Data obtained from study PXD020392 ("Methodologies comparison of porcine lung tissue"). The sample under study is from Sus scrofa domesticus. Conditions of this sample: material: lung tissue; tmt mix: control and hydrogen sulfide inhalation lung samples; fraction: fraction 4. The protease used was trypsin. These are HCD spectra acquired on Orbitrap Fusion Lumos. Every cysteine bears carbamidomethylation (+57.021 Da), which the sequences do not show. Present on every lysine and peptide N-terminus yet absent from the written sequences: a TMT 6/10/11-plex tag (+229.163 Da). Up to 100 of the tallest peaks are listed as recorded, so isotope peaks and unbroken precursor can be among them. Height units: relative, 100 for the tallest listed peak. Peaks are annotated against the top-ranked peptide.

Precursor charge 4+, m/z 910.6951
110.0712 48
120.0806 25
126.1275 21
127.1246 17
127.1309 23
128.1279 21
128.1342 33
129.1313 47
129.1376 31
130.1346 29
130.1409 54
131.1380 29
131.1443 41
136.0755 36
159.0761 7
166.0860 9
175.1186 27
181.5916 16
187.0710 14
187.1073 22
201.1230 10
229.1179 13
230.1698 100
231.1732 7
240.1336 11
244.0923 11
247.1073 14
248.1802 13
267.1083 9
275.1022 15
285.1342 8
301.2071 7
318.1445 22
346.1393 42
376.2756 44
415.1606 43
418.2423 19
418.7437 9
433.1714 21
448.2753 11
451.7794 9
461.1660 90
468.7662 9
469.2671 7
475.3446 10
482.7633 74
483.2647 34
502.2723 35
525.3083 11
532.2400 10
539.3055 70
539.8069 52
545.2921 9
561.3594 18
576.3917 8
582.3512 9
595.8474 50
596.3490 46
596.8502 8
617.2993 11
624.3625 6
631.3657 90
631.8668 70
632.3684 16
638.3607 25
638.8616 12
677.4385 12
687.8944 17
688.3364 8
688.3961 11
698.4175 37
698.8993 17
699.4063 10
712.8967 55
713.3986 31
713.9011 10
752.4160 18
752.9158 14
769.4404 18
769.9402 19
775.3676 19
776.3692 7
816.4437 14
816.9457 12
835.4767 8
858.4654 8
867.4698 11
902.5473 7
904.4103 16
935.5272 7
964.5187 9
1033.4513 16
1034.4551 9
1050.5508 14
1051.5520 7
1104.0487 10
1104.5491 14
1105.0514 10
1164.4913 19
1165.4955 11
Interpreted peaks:
imm(H) 110.0712
imm(F) 120.0806
reporter ion 126.1275
reporter ion 127.1246
reporter ion 127.1309
reporter ion 128.1279
reporter ion 128.1342
reporter ion 129.1313
reporter ion 129.1376
reporter ion 130.1346
reporter ion 130.1409
reporter ion 131.1380
reporter ion 131.1443
imm(Y) 136.0755
int SA 159.0761
y1 175.1186
int AD 187.0710
int SL 201.1230
whole tag 230.1698
whole tag isotope 231.1732
int DQ 244.0923
int HE 267.1083
b1 301.2071
b5²⁺ 418.2423
b5²⁺ isotope 418.7437
b2 448.2753
b6²⁺ 482.7633
b6²⁺ isotope 483.2647
y4 502.2723
b7²⁺ 539.3055
b7²⁺ isotope 539.8069
b3 561.3594
b8²⁺ 595.8474
b8²⁺ isotope 596.3490
b8²⁺ 2nd isotope 596.8502
y5 617.2993
b9²⁺ 631.3657
b9²⁺ isotope 631.8668
b9²⁺ 2nd isotope 632.3684
y6 688.3364
b4 698.4175
b10²⁺ 712.8967
b10²⁺ isotope 713.3986
b10²⁺ 2nd isotope 713.9011
b11²⁺ 769.4404
b11²⁺ isotope 769.9402
y7 775.3676
y7 isotope 776.3692
b5 835.4767
y8 904.4103
b6 964.5187
y9 1033.4513
y9 isotope 1034.4551
y10 1164.4913
y10 isotope 1165.4955
Best candidate: AFIHHELLAYLYSSADQSSLMEESADQAQR (prob. 99%)
Modifications: only the fixed ones
Chemical formula: C156[13C]4H244N41[15N]O53S
Theoretical neutral mass: 3638.7514 Da
Explained intensity: 68%
Backbone bonds with an ion: 19 of 29
Measured neutral mass: 3638.751 Da
Residues the ladder does not order: Y12-L20, Q27-Q29